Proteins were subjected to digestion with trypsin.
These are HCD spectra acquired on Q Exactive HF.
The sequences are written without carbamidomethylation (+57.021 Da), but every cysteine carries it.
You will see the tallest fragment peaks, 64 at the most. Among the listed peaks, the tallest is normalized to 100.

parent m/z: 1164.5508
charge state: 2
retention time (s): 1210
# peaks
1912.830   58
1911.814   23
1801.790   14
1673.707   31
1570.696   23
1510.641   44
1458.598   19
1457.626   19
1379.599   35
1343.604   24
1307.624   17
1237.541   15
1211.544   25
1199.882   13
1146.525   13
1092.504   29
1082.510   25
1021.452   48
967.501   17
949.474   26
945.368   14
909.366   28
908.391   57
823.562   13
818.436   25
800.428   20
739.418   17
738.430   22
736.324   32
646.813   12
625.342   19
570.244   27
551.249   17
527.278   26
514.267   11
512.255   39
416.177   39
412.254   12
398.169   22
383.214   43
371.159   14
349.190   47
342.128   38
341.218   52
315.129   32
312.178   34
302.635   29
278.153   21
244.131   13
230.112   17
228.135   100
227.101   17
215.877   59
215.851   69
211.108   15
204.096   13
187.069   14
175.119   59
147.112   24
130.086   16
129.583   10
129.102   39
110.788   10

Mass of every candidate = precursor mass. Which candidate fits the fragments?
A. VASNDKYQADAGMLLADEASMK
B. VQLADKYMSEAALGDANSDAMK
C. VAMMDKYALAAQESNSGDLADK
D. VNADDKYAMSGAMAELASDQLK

Answer: B
b and y ions matched: 3 for A, 19 for B, 1 for C and 1 for D.

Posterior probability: 99%
Identified fragments: y1 +K at 147.112 | y2 +M at 278.153 | y3 +A at 349.190 | y5 +SD at 551.249 | y7 +AN at 736.324 | y9 +GD at 908.391 | y10 +L at 1021.452 | y11 +A at 1092.504 | y14 +SEA at 1379.599 | y15 +M at 1510.641 | y16 +Y at 1673.707 | y17 +K at 1801.790 | b2 +VQ at 228.135 | b3 +L at 341.218 | b4 +A at 412.254 | b5 +D at 527.278 | b7 +KY at 818.436 | b8 +M at 949.474 | b12 at 1307.624 | y1-H2O at 129.102 | y1-NH3 at 130.086 | y12-NH3 at 1146.525 | b2-NH3 at 211.108 | b7-H2O at 800.428 | internal AD at 187.069 | internal DK at 244.131